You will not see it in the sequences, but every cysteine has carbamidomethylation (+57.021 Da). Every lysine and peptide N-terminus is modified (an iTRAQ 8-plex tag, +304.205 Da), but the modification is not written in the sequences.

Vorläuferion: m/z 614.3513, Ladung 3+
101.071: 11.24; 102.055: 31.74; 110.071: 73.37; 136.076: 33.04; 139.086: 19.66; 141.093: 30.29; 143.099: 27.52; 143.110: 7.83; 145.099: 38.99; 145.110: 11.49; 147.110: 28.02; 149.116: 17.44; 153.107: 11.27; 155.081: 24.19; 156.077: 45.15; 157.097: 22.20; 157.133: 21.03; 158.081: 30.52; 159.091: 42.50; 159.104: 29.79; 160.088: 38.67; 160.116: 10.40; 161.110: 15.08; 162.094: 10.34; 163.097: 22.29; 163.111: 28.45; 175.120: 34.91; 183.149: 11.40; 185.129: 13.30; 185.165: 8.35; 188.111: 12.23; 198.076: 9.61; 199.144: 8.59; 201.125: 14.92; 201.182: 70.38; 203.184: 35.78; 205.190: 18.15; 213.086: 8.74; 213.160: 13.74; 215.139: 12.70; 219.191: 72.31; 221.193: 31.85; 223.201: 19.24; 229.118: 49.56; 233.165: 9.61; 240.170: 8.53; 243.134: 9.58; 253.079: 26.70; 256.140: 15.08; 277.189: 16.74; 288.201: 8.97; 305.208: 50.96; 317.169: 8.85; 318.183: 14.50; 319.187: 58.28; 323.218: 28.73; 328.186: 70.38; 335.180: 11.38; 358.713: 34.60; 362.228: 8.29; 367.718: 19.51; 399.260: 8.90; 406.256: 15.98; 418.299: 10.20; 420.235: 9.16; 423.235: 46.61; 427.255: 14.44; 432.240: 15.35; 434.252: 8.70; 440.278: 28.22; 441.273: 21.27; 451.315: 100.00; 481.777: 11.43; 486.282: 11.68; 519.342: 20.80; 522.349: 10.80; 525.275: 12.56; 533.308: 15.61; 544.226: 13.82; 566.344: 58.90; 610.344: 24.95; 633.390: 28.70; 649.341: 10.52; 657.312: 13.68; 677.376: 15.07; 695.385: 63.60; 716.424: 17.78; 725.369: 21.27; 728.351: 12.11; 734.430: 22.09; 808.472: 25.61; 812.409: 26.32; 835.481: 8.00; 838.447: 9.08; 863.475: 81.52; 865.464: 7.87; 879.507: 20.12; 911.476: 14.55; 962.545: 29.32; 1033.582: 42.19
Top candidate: TLNTEVAIEDK, very high
Modifications: only the fixed ones
Error: -4.5 ppm
Cleavages seen: 10 of 10
Precursor neutral mass: 1840.032 Da
Cleavage: one end was not made by the enzyme
Matched peaks:
451.315: y1
566.344: y2
695.385: y3
808.472: y4
879.507: y5
406.256: b1
519.342: b2
633.390: b3
734.430: b4
863.475: b5
962.545: b6
1033.582: b7
677.376: y3-H2O
716.424: b4-H2O
835.481: a5
102.055: E immonium

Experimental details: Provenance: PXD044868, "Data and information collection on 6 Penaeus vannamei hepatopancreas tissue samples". organism=Penaeus vannamei. Sample details: material: hepatopancreas; treatment: white spot syndrome virus infection; time: 12 h post infection. Cleaved with trypsin. For these measurements the instrument was Q Exactive HF.